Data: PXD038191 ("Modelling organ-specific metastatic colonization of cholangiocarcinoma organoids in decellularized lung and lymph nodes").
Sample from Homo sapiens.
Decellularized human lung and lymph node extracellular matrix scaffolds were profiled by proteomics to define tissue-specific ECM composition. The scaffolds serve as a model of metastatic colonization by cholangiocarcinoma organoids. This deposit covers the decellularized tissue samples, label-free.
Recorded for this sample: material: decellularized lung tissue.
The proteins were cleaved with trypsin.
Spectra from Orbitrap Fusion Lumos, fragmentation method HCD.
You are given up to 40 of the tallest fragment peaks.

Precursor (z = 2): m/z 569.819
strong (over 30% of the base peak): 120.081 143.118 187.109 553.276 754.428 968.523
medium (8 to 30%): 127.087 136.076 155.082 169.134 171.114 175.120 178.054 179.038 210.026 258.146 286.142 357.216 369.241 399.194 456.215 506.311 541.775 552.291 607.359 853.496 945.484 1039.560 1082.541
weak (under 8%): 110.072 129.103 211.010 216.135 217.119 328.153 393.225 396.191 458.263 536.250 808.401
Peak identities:
y1 +R: 175.120
y3 +AF: 393.225
y4 +L: 506.311
y5 +T: 607.359
y6 +F: 754.428
y7 +V: 853.496
y8 +N(deam): 968.523
y9 +A: 1039.560
b2 +VA: 171.114
b3 +N(deam): 286.142
a2: 143.118
a3: 258.146
Imm-F: 120.081
Potential peptides:
1. VAN(deam)VFTLAFR, probability 0.99
Bonds covered: 8 of 9; Protein's organism: Homo sapiens; Neutral mass: 1137.623 Da; Stretches of unproven order: A8-F9